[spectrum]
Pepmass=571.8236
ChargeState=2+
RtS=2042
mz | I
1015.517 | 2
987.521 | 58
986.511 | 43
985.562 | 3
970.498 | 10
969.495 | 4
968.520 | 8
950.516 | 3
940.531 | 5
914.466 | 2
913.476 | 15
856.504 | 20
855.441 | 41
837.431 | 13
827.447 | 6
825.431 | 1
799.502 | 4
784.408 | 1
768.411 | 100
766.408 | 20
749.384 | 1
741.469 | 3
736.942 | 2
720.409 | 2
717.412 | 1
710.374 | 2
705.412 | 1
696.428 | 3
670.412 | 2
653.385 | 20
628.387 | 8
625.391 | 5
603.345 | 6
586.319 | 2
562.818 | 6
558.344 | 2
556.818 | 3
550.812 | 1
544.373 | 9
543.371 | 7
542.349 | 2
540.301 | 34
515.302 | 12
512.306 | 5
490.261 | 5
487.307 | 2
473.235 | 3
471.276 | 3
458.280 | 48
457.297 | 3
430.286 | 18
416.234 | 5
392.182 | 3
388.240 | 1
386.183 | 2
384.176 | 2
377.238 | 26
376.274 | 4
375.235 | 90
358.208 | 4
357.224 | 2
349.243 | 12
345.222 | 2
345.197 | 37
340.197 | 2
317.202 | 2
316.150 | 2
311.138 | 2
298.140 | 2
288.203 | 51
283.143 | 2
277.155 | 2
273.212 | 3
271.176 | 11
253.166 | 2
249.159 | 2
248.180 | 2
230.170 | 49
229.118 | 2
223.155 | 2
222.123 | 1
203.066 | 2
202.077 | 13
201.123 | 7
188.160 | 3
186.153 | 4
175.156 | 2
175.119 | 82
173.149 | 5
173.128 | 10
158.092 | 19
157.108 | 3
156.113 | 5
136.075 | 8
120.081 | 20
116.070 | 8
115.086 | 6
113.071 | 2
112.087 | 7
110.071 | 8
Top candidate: [TMT6plex]-FYIN[Deamidated]SLR
Posterior probability: 0.99
Modified residues: a TMT 6/10/11-plex tag on the N-terminus and deamidation on N4
Chemical formula: C51[13C]4H84N11[15N]O14
Theoretical neutral mass: 1141.6334 Da
Precursor mass error: -0.7 ppm
Share of listed intensity explained: 62%
Backbone bonds with an ion: 6 of 6
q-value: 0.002
Observed mass: 1141.633 Da
Ion assignments:
175.119: y1 +R
288.203: y2 +L
375.235: y3 +S
490.261: y4 +N[Deamidated]
603.345: y5 +I
766.408: y6 +Y
377.238: b1 +[TMT6plex]-F
540.301: b2 +Y
653.385: b3 +I
768.411: b4 +N[Deamidated]
855.441: b5 +S
968.520: b6 +L
157.108: y1-H2O
158.092: y1-NH3
271.176: y2-NH3
357.224: y3-H2O
358.208: y3-NH3
473.235: y4-NH3
586.319: y5-NH3
749.384: y6-NH3
837.431: b5-H2O
950.516: b6-H2O
349.243: a1
512.306: a2
625.391: a3
827.447: a5
940.531: a6
562.818: precursor-H2O++
173.128: internal-SL-CO
201.123: internal-SL
203.066: internal-N[Deamidated]S
229.118: internal-IN[Deamidated]
249.159: internal-YI-CO
277.155: internal-YI
298.140: internal-IN[Deamidated]S-H2O
316.150: internal-IN[Deamidated]S
392.182: internal-YIN[Deamidated]
112.087: R-NH3 immonium
120.081: F immonium
136.075: Y immonium
230.170: cleaved tag

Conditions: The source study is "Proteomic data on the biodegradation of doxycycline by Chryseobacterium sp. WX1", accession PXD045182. Derived from Chryseobacterium sp. P567. Recorded for this sample: strain: WX1; material: cells; time: 24 h; medium: doxycycline degradation medium. Proteins were digested with trypsin. Instrument = Orbitrap Exploris 480; fragmentation = HCD.